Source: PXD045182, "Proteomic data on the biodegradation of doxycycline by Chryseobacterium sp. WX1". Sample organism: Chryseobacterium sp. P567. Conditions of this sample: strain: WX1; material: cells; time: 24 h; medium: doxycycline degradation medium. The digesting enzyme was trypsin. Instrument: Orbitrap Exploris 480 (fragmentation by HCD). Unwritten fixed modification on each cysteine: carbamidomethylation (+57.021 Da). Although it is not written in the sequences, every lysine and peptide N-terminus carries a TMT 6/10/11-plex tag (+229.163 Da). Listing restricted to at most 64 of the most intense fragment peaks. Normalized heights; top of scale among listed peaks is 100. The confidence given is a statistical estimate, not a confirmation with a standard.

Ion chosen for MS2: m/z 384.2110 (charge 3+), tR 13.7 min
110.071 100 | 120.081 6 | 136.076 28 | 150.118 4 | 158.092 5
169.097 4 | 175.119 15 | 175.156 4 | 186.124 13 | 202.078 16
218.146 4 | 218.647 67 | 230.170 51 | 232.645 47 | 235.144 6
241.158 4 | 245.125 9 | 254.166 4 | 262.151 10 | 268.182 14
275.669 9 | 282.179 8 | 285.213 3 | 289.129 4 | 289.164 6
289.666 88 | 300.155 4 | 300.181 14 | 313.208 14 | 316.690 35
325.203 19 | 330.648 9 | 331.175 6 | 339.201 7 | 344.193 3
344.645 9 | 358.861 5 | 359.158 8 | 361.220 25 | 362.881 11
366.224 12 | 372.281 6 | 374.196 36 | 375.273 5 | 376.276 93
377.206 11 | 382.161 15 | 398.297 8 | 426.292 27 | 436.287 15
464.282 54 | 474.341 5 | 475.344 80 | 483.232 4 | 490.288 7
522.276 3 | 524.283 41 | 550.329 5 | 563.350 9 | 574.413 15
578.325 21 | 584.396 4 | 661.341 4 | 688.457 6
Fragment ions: 175.119 (y1); 262.151 (y2); 361.220 (y3); 524.283 (y4); 661.341 (y5); 331.175 (y5(2+)); 377.206 (b1); 490.288 (b2); 158.092 (y1-NH3); 245.125 (y2-NH3); 344.193 (y3-NH3); 426.292 (b2-CH4SO); 563.350 (b3-CH4SO); 362.881 (precursor-CH4SO(3+)); 110.071 (Imm-H); 136.076 (Imm-Y); 230.170 (tag ion)
Proposed peptide: M(+15.99)IHYVSR [secure, 98%]
Chemical formula: C48[13C]4H84N13[15N]O13S
Calculated monoisotopic mass: 1149.6168 Da
Precursor mass error: -4.8 ppm
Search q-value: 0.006
Observed mass: 1149.611 Da